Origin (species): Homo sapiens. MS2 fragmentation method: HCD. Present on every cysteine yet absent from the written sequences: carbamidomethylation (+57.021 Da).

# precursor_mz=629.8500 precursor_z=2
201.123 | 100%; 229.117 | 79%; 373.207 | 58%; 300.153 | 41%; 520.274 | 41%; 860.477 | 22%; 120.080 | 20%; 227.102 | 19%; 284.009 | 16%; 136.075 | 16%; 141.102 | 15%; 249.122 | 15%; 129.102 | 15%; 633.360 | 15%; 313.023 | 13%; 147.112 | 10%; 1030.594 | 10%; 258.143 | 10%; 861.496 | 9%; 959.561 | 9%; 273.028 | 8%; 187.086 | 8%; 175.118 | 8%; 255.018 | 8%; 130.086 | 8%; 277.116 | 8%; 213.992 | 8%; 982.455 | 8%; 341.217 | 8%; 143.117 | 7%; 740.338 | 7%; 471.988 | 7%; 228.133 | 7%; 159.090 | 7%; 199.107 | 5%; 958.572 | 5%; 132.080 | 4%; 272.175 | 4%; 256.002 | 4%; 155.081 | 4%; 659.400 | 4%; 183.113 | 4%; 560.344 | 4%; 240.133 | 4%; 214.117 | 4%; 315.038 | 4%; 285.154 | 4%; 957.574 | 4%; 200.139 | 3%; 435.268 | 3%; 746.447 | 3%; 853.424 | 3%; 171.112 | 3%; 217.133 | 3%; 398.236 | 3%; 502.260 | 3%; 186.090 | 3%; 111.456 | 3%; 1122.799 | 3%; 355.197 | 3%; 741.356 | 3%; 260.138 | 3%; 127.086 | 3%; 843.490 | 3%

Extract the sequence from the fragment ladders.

Precursor m/z = 629.8500, charge = 2+, neutral mass = 1257.685 Da.

y-ion series, C-terminus onward, starting at 19.018 (water plus a proton):
y1 147.112: +128.094 = K
y3 373.207: +226.095 = a gap (could be E + P, in either order)
y4 520.274: +147.067 = F
y5 633.360: +113.086 = L/I
y6 746.447: +113.087 = L/I
y7 860.477: +114.030 = N
y8 959.561: +99.084 = V
y9 1030.594: +71.033 = A
Last y ion to whole peptide (MH+): 228.10 = a gap (could be D + L/I, or E + V, or M + P, or N + N, in either order)

Series: b; read from: N-terminus; start: a proton (1.007):
b2 229.117: +228.110 = a gap (could be D + L/I, or E + V, or M + P, in either order)
b3 300.153: +71.036 = A

So far the sequence reads (228.110 Da)AVNLLF(226.095 Da)K, with masses in place of the unread parts. L = Leu or Ile.

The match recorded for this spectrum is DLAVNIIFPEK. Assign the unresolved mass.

The gap of 228.110 is DL, calculated 228.111.
The gap of 226.095 is PE, calculated 226.095.
Total: 1257.697 Da calculated, 1257.685 Da from the precursor.

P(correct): 0.90
Marked peaks: 147.112 is y1 | 373.207 is y3 | 520.274 is y4 | 633.360 is y5 | 746.447 is y6 | 860.477 is y7 | 959.561 is y8 | 1030.594 is y9 | 229.117 is b2 | 300.153 is b3 | 129.102 is y1-H2O | 130.086 is y1-NH3 | 258.143 is y2-H2O | 355.197 is y3-H2O | 502.260 is y4-H2O | 201.123 is a2 | 143.117 is internal-AV-CO | 171.112 is internal-AV | 199.107 is internal-PE-CO | 200.139 is internal-NI-CO | 214.117 is internal-VN | 227.102 is internal-PE | 228.133 is internal-NI | 285.154 is internal-AVN | 341.217 is internal-NII | 398.236 is internal-LAVN | 120.080 is immonium F